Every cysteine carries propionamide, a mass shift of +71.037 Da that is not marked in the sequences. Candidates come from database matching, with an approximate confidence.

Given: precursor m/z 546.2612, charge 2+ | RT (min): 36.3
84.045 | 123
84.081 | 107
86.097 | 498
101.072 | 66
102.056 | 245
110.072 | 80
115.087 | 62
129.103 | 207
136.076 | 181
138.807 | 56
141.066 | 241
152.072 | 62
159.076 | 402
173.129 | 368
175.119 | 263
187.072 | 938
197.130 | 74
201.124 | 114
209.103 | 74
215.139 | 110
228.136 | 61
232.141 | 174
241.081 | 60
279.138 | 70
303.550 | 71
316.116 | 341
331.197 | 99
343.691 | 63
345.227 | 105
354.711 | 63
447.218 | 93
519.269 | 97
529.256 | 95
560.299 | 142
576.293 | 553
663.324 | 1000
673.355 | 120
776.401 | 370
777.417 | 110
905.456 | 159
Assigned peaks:
y1	175.119
y2	232.141
y3	345.227
y4	519.269
y5	576.293
y6	663.324
y7	776.401
y8	905.456
b2	187.072
b3	316.116
a2	159.076
int(LS-28)	173.129
int(LS)	201.124
imm(E-18)	84.045
imm(L/I)	86.097
imm(E)	102.056
Interpretation: GEELSGCLGR - 0.99
Modifications: only the fixed ones
Calculated mass: 1090.5077 Da
Share of listed intensity explained: 71%
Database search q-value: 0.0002
Peptide ends: one end was not made by the enzyme
Stretches of unproven order: G1-E2

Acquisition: The sample derives from Bos taurus. Digestion enzyme: trypsin. Measurements were performed with Q Exactive HF as the instrument.